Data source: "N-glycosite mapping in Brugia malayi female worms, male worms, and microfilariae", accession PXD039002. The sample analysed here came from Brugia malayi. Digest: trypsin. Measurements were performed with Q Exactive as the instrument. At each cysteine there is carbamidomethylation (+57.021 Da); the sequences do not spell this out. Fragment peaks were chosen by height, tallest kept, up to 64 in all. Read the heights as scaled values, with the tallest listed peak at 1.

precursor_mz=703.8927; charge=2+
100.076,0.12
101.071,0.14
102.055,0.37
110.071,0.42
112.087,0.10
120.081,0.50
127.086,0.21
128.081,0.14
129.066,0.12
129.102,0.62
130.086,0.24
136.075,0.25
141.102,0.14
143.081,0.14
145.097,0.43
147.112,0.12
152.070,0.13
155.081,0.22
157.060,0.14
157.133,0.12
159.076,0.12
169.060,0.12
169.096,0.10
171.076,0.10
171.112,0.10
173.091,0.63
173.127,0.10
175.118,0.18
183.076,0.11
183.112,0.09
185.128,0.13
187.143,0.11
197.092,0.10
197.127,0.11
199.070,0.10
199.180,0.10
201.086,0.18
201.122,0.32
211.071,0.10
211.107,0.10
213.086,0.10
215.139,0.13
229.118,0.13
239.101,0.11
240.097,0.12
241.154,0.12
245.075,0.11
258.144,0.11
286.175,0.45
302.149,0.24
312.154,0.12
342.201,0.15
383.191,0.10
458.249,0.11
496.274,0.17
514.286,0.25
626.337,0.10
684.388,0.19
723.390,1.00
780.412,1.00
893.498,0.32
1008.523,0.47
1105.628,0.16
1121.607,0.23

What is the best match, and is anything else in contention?
TALLDLGPPARPW
ID confidence: firm, 99%

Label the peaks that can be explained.
112.087 Imm-R-NH3; 141.102 internal PA-CO; 145.097 a2+; 155.081 b2-H2O+; 157.133 internal AL-CO; 169.096 internal PA; 171.112 internal LG; 173.091 b2+; 185.128 internal AL; 201.122 internal LD-CO; 229.118 internal LD; 286.175 b3+; 302.149 y2+; 342.201 internal LLD; 383.191 internal DLGP; 458.249 y3+; 496.274 b5-H2O+; 514.286 b5+; 626.337 y5+; 684.388 b7+; 723.390 y6+; 780.412 y7+; 893.498 y8+; 1008.523 y9+; 1105.628 b11+; 1121.607 y10+

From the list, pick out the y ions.
y2, y3, y5, y6, y7, y8, y9 and y10.

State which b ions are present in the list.
b2, b3, b5, b7 and b11.

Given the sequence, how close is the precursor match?
The error is -0.7 ppm relative to the theoretical m/z of 703.8932.